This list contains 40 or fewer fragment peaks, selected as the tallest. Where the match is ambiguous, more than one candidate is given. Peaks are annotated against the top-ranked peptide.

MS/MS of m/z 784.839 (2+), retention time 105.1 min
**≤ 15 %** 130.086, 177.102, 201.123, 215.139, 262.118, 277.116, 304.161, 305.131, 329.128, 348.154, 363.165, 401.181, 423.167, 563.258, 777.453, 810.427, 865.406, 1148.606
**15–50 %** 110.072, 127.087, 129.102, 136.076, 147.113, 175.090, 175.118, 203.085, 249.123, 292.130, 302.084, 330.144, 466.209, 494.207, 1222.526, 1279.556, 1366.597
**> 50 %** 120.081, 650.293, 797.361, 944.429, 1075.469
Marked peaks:
y7+ 944.429
y8+ 1075.469
y6+ 797.361
imm(F) 120.081
y5+ 650.293
a2+ 175.090
y11+ 1366.597
b2+ 203.085
internal SGF 292.130
y10+ 1279.556
b5+ 494.207
y1+ 175.118
y9+ 1222.526
a5+ 466.209
internal FSQ 363.165
y4+ 563.258
internal MSGF 423.167
y2+ 304.161
b4-H2O+ 329.128
Candidate: AMSGFMFFSQMER - 0.99
PTMs: none
Protein's organism: Arabidopsis thaliana
Observed mass: 1567.663 Da

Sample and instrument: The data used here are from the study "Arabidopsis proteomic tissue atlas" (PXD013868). The sample was prepared from Arabidopsis thaliana. Protein digestion was performed with trypsin. The peptide ions were fragmented by HCD; the mass spectrometer was Q Exactive HF.